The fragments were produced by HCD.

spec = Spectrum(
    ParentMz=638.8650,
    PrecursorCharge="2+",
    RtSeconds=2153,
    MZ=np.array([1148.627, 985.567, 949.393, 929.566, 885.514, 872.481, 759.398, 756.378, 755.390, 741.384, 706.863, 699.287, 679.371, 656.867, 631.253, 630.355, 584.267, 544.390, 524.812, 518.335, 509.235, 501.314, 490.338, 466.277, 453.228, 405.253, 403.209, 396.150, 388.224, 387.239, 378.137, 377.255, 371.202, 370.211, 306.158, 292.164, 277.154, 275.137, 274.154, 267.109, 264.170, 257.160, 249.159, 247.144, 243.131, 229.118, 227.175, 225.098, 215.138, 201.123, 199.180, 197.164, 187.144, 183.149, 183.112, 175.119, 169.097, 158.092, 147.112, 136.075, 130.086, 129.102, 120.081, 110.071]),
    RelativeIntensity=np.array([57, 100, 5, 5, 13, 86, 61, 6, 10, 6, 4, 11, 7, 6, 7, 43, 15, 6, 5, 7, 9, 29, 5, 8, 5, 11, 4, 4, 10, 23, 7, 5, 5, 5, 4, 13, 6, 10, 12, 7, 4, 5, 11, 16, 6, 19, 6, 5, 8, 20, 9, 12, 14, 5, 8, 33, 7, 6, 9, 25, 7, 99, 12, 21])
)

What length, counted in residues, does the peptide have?
Residue count: 10.

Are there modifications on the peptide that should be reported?
No, there is none to report.

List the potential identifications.
  KYIIEELNVR [confident, 99%]

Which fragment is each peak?
985.567 y8
872.481 y7
759.398 y6
1148.627 y9
630.355 y5
175.119 y1
501.314 y4
136.075 Y immonium
387.239 b3-18
292.164 b2
274.154 b2-18
405.253 b3
249.159 int. YI-28
275.137 b2-17
199.180 int. II-28
518.335 b4
277.154 int. YI
741.384 y6-18
227.175 int. II
158.092 y1-17
257.160 y2-17
377.255 a3
490.338 a4
371.202 y3-17
264.170 a2